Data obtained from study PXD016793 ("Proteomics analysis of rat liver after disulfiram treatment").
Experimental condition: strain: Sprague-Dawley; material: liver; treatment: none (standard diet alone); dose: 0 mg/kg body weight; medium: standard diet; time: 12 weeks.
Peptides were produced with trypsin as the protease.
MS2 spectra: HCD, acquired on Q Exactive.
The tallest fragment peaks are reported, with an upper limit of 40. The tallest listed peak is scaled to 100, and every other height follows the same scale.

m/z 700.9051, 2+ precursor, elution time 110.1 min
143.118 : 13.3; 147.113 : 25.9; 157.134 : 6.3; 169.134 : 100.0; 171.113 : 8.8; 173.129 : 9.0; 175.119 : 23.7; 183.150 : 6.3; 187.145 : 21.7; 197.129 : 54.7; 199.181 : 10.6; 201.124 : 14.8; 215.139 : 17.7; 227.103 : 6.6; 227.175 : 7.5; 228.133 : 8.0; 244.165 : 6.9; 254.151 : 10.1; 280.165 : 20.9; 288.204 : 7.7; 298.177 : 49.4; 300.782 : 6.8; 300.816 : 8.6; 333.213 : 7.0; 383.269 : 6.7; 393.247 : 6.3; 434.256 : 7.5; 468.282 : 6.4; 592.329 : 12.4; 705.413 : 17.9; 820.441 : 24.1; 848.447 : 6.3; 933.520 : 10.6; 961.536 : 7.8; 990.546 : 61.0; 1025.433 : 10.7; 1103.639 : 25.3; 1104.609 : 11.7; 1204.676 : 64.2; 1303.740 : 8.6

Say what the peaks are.
143.118 is int(LG-CO); 147.113 is y1; 169.134 is a2; 171.113 is int(LG); 173.129 is int(VT-CO); 187.145 is int(TL-CO); 197.129 is b2; 201.124 is int(VT); 215.139 is int(TL); 280.165 is b3-H2O; 298.177 is b3; 333.213 is y3; 393.247 is b4-H2O; 434.256 is y4; 468.282 is b5; 592.329 is y6; 705.413 is y7; 820.441 is y8; 933.520 is y9; 990.546 is y10; 1103.639 is y11; 1204.676 is y12; 1303.740 is y13

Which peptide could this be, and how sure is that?
PVTLGIDLGTTSVK
How sure: 99%
Other candidates: none found

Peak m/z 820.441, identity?
m/z 820.441 represents y8, namely the last 8 residues (DLGTTSVK), charge 1+.

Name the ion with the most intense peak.
The signal at m/z 169.134 corresponds to a2, namely the first 2 residues (PV), charge 1+, minus CO.

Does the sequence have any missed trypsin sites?
None.

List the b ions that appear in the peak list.
b2, b3 and b5.